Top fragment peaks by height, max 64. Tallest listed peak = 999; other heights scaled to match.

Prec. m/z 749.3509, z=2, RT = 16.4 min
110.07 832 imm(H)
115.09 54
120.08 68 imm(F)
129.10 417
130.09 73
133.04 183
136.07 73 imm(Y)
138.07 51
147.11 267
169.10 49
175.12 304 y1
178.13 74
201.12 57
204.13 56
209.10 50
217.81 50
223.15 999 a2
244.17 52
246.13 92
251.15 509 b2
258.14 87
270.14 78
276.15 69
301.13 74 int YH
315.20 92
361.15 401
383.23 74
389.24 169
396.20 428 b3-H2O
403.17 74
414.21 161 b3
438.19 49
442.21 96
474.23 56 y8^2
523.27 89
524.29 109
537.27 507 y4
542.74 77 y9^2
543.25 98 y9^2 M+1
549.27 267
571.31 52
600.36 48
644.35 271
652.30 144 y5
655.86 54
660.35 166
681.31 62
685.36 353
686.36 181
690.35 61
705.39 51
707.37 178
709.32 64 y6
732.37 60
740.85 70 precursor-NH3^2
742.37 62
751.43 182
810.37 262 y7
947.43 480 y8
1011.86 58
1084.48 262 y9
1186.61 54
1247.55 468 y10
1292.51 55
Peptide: HIYHHTGN(+0.98)NTFR
Assignment confidence: strong, 95%
Modifications: deamidation on N8 | Monoisotopic mass: 1496.6909 Da | Precursor mass error: -2.4 ppm | Source protein: Protein enabled homolog (ENAH, Q8N8S7) | Observed mass: 1496.687 Da | Residues whose order the peaks leave open: H1-I2, N9-F11

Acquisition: Sample species: Homo sapiens. Precursor fragmentation: HCD.